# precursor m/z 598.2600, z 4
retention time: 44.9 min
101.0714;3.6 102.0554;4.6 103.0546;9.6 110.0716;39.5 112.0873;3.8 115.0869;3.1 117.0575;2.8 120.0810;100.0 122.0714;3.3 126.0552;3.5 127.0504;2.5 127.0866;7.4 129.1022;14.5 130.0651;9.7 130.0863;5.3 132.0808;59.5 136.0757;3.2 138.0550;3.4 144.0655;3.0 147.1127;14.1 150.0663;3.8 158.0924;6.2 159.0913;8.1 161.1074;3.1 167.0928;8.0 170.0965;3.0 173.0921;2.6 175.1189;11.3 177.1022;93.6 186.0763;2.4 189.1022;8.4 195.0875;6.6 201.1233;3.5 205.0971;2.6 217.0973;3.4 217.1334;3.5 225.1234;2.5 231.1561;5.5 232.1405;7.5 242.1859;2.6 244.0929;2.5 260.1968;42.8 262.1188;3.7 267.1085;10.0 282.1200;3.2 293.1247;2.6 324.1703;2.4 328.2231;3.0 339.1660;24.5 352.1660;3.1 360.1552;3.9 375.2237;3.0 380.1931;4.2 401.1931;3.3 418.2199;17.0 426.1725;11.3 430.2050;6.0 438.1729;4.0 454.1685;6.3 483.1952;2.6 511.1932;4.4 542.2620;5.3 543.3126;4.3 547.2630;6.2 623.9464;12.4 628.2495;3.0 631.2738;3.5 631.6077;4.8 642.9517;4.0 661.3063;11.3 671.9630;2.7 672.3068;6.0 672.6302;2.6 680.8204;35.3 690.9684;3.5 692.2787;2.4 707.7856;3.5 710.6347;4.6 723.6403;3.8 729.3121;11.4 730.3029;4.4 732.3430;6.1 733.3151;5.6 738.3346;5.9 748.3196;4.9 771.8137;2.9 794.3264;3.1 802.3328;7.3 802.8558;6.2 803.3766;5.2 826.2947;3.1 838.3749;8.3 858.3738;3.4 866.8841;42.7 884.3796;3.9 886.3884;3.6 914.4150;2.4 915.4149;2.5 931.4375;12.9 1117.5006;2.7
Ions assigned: 175.1189 -> y1 +R; 232.1405 -> y2 +G; 418.2199 -> y3 +W; 547.2630 -> y4 +E; 661.3063 -> y5 +N; 732.3430 -> y6 +A; 803.3766 -> y7 +A; 931.4375 -> y8 +Q; 1117.5006 -> y10 +AD; 680.8204 -> y12^2 +SR; 738.3346 -> y13^2 +D; 802.8558 -> y14^2 +E; 838.3749 -> y15^2 +A; 866.8841 -> y16^2 +G; 623.9464 -> y17^3 +H; 642.9517 -> y18^3 +G; 671.9630 -> y19^3 +S; 729.3121 -> y21^3 +GD; 205.0971 -> b1 +(cam)-F; 262.1188 -> b2 +G; 794.3264 -> b15^2; 158.0924 -> y1-NH3; 401.1931 -> y3-NH3; 914.4150 -> y8-NH3; 672.3068 -> y12-NH3^2; 858.3738 -> y16-NH3^2; 177.1022 -> a1; 167.0928 -> GH-CO internal; 195.0875 -> GH internal; 244.0929 -> DQ internal; 282.1200 -> SGH internal; 430.2050 -> DSRA internal; 101.0714 -> imm. Q; 102.0554 -> imm. E; 110.0716 -> imm. H; 112.0873 -> imm. R-NH3; 120.0810 -> imm. F; 159.0913 -> imm. W; 915.4149 -> y8-NH3 iso1
Match: (cam)-FGDSGHGAEDSRADQAANEWGR 0.60 or FGDSGH(cam)GAEDSRADQAANEWGR 0.10
Same sequence; the site is what is uncertain.
Precursor neutral mass: 2389.011 Da

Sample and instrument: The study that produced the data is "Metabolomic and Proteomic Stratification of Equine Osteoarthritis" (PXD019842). The sample originates from Equus caballus. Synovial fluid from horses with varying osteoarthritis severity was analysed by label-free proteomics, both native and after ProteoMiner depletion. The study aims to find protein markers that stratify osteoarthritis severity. Experimental condition: material: synovial fluid; extract: ProteoMiner depleted. Digest: trypsin. Instrument = Q Exactive.